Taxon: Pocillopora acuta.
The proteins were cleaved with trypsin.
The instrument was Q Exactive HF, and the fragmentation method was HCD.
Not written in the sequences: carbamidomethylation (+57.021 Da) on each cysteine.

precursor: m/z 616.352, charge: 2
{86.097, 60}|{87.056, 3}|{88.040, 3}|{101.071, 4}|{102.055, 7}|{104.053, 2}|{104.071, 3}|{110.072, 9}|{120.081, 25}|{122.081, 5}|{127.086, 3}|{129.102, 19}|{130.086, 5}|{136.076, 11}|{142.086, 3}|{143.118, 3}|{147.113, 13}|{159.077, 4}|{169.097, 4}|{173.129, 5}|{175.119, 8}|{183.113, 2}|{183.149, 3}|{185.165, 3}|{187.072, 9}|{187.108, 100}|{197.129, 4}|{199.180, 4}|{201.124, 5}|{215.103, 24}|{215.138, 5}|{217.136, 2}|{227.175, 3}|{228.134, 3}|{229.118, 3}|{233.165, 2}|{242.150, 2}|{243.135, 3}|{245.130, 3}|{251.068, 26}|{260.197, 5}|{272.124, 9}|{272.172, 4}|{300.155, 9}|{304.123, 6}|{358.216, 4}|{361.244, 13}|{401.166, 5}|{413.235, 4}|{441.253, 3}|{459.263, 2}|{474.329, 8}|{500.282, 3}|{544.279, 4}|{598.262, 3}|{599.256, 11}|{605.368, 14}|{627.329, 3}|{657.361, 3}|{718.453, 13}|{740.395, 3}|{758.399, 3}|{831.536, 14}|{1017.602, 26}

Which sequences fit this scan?
1) DVGELLMITLK (prob. 0.99)

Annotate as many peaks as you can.
187.108 = a2 | 86.097 = imm. L/I | 1017.602 = y9 | 215.103 = b2 | 129.102 = y1-H2O | 605.368 = y5 | 831.536 = y7 | 718.453 = y6 | 361.244 = y3 | 147.113 = y1 | 187.072 = GE internal | 272.124 = b3 | 300.155 = GEL internal | 474.329 = y4 | 102.055 = imm. E | 260.197 = y2 | 401.166 = b4 | 215.138 = IT internal | 130.086 = y1-NH3 | 358.216 = LLM internal | 199.180 = LL-CO internal | 159.077 = GE-CO internal | 197.129 = IT-H2O internal | 227.175 = LL internal | 245.130 = LM internal | 88.040 = a1 | 243.135 = EL internal | 627.329 = b6 | 104.053 = imm. M | 459.263 = LMIT internal | 217.136 = LM-CO internal

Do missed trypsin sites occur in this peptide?
No missed cleavages.

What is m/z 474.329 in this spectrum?
The annotation at m/z 474.329 is y4, which stands for the last 4 residues (ITLK), charge 1+.

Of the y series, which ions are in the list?
y1, y2, y3, y4, y5, y6, y7 and y9.

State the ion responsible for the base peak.
The signal at m/z 187.108 is annotated a2: the first 2 residues (DV), charge 1+, minus CO.